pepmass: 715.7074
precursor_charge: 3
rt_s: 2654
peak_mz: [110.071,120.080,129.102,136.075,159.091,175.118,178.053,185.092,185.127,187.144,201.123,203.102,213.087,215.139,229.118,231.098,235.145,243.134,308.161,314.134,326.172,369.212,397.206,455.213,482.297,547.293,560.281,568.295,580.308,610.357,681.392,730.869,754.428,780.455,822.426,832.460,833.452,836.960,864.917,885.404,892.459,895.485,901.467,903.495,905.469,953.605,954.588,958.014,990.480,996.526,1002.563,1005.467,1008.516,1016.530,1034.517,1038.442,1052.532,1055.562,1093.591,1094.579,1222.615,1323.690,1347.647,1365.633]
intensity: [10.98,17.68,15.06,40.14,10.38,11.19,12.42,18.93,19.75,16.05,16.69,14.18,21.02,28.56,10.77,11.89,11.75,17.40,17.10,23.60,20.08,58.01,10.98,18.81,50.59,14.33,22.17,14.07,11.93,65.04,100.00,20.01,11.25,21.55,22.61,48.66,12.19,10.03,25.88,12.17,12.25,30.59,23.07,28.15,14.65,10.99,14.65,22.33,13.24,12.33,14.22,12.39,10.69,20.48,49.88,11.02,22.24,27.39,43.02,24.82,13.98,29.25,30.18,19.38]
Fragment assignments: 185.127 = y(1)+ +R(+10) | 369.212 = y(3)+ +PS | 482.297 = y(4)+ +L | 610.357 = y(5)+ +Q | 681.392 = y(6)+ +A | 780.455 = y(7)+ +V | 895.485 = y(8)+ +D | 996.526 = y(9)+ +T | 1093.591 = y(10)+ +P | 547.293 = y(10)++ | 1222.615 = y(11)+ +E | 1323.690 = y(12)+ +T | 730.869 = y(13)++ +H | 836.960 = y(15)++ +LV | 901.467 = y(16)++ +E | 958.014 = y(17)++ +I | 1008.516 = y(18)++ +T | 231.098 = b(2)+ +ET | 822.426 = b(7)+ | 1052.532 = b(9)+ +TE | 1365.633 = b(12)+ +PTD | 892.459 = y(16)-H2O++ | 213.087 = b(2)-H2O+ | 326.172 = b(3)-H2O+ | 455.213 = b(4)-H2O+ | 568.295 = b(5)-H2O+ | 905.469 = b(8)-H2O+ | 1034.517 = b(9)-H2O+ | 1347.647 = b(12)-H2O+ | 203.102 = a(2)+ | 185.092 = internal-PS | 187.144 = internal-TI-CO | 215.139 = internal-TI | 243.134 = internal-IE | 314.134 = internal-PTD | 110.071 = immonium H
Suggested sequence: ETIELVHTEPTDVAQLPSR(+10)
Assignment confidence: almost certain
Alternative assignments: nothing close
Modified residues: a heavy SILAC label on R19
Elemental formula: C86[13C]6H151N21[15N]4O33
Monoisotopic mass: 2144.0989 Da
Backbone bonds with an ion: 16 of 18
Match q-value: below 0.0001
From protein: Twinfilin-2 (TWF2, Q6IBS0)
Observed mass: 2144.100 Da
Order not shown by the fragments: L5-V6, P17-S18

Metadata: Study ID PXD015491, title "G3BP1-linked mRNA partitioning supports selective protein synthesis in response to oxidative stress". This sample is of Homo sapiens origin. Digestion protease: trypsin. The peptide ions were fragmented by HCD; the mass spectrometer was Orbitrap Fusion Lumos.